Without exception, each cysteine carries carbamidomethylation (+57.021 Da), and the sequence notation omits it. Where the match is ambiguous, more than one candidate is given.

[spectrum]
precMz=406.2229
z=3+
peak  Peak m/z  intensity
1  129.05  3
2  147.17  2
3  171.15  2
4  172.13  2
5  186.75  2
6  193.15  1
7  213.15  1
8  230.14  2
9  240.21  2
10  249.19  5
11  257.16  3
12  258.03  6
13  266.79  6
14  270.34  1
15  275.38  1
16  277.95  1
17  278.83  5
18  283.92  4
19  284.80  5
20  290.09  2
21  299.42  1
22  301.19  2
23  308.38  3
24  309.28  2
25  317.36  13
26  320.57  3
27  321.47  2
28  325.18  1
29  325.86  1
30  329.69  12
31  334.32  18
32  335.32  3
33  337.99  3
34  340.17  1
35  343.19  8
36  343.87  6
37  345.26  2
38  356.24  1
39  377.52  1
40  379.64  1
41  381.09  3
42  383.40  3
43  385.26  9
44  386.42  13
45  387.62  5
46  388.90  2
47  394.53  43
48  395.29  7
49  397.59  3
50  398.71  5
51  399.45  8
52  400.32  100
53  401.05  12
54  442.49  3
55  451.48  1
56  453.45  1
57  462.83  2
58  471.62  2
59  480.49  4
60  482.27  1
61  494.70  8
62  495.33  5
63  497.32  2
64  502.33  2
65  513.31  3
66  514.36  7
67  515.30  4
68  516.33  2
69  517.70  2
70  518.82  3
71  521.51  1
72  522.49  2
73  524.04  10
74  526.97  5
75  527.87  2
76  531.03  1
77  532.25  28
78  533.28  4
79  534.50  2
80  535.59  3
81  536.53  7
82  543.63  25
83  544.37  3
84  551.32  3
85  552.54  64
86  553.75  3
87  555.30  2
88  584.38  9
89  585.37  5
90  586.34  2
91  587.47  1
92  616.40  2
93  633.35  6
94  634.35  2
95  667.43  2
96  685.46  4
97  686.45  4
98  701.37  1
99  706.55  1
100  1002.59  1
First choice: LGKVDATEQQK
Posterior probability: 99%
Competing matches: -
Chemical formula: C51H89N15O19
Calculated monoisotopic mass: 1215.6459 Da
Error: +0.8 ppm
Cleavages seen: 6 of 10
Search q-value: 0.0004
Precursor neutral mass: 1215.647 Da
Fragment annotation:
400.32 → precursor-H2O+++
552.54 → y10++
532.25 → y4+
543.63 → y10-H2O++ or y10-NH3++
334.32 → b7-H2O++
386.42 → y3-NH3+
317.36 → y5++
524.04 → y9++
584.38 → b6+
385.26 → y3-H2O+
343.19 → b7++
633.35 → y5+
533.28 → y4+ isotope
685.46 → b7+
513.31 → b5+
147.17 → y1+
634.35 → y5+ isotope

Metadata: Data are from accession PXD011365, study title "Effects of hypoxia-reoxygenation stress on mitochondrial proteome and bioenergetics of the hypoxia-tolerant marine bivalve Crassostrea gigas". The sample was obtained from Magallana gigas. Sample conditions: material: gill mitochondria; extract: phosphoprotein-enriched mitochondrial proteins. Digestion: trypsin. Fragment tolerance: 0.5 m/z.